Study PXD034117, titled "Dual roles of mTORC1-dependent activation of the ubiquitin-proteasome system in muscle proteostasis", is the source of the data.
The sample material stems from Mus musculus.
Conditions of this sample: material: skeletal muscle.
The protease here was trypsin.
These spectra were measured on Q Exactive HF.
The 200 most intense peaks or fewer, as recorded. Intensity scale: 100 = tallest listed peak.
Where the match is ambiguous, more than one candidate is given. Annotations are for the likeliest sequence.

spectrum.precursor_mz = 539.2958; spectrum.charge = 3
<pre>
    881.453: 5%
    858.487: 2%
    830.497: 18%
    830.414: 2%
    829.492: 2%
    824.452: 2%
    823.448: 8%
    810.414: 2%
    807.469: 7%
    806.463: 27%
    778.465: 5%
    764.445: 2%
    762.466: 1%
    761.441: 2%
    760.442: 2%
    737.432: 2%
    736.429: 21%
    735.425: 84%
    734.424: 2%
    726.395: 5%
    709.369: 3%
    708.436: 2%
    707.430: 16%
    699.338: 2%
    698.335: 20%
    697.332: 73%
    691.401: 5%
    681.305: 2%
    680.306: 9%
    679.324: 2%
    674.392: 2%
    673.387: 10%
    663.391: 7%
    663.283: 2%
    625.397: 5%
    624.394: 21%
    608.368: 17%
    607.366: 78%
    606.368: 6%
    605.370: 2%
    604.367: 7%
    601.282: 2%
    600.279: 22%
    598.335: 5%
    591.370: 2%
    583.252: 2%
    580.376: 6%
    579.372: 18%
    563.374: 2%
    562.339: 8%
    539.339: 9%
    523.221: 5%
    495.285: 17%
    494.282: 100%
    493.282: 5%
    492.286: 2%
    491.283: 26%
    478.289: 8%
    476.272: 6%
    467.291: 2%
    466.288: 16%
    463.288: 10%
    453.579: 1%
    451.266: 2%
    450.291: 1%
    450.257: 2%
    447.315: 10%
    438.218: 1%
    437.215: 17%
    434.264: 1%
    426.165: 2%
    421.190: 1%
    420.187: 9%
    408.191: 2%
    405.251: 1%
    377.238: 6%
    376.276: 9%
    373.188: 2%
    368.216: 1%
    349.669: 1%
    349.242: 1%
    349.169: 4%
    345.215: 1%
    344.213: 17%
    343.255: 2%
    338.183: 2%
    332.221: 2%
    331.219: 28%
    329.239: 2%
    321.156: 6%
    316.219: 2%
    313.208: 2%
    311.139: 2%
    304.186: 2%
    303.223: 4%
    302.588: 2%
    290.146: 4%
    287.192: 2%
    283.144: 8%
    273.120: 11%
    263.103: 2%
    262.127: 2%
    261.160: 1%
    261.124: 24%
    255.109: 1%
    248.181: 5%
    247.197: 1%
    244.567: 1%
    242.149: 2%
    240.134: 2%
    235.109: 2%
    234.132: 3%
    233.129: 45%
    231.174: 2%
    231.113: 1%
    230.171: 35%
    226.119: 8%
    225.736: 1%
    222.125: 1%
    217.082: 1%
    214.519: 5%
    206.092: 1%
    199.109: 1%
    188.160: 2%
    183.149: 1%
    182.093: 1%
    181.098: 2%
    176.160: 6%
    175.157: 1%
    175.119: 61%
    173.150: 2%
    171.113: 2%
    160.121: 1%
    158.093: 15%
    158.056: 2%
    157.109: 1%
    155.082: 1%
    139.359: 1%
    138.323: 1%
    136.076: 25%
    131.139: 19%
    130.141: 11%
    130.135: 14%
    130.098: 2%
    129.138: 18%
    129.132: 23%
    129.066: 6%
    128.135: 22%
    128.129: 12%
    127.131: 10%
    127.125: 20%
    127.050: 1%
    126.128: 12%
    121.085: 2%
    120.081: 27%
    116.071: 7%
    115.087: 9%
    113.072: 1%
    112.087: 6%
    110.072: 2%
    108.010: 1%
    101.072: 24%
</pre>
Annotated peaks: y1 +R at 175.119 | y2 +D at 290.146 | y3 +F at 437.215 | y4 +Y at 600.279 | y5 +P at 697.332 | y5++ at 349.169 | y6 +L at 810.414 | y7 +A at 881.453 | b1 +[+229.1629]-T at 331.219 | b2 +Y at 494.282 | b3 +L at 607.366 | b4 +Q at 735.425 | b5 +A at 806.463 | y1-H2O at 157.109 | y1-NH3 at 158.093 | y2-NH3 at 273.120 | y3-NH3 at 420.187 | y4-NH3 at 583.252 | y5-H2O at 679.324 | y5-NH3 at 680.306 | b2-H2O at 476.272 | a1 at 303.223 | a2 at 466.288 | a3 at 579.372 | a4 at 707.430 | a5 at 778.465 | int(PY-CO) at 233.129 | int(FD-CO) at 235.109 | int(LQ) at 242.149 | int(PY) at 261.124 | int(FD) at 263.103 | int(YF-CO) at 283.144 | int(YF) at 311.139 | int(PYF) at 408.191 | int(YFD) at 426.165 | int(PYFD) at 523.221 | immonium Q at 101.072 | immonium R-NH3 at 112.087 | immonium F at 120.081 | immonium Y at 136.076 | cleaved tag at 230.171 | reporter ion at 126.128 | reporter ion at 127.125 | reporter ion at 127.131 | reporter ion at 128.129 | reporter ion at 128.135 | reporter ion at 129.132 | reporter ion at 129.138 | reporter ion at 130.135 | reporter ion at 130.141 | reporter ion at 131.139 | immonium F 13C at 121.085 | cleaved tag 13C at 231.174 | int(PY-CO) 13C at 234.132 | int(PY) 13C at 262.127 | b1 13C at 332.221 | y5++ 13C at 349.669 | y3-NH3 13C at 421.190 | y3 13C at 438.218 | a2 13C at 467.291 | b2 13C at 495.285 | a3 13C at 580.376 | y4 13C at 601.282 | b3 13C at 608.368 | y5-NH3 13C at 681.305 | y5 13C at 698.335 | y5 13C2 at 699.338 | a4 13C at 708.436 | b4 13C at 736.429 | b4 13C2 at 737.432 | b5 13C at 807.469
Putative peptide: [+229.1629]-TYLQALPYFDR (confidence 99%)
Modified residues: a TMT 6/10/11-plex tag on the N-terminus; Calculated mass: 1614.8609 Da; Intensity explained: 76%; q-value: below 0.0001; Protein match: NADH dehydrogenase [ubiquinone] iron-sulfur protein 2, mitochondrial (Ndufs2, Q91WD5); Residues the ladder does not order: none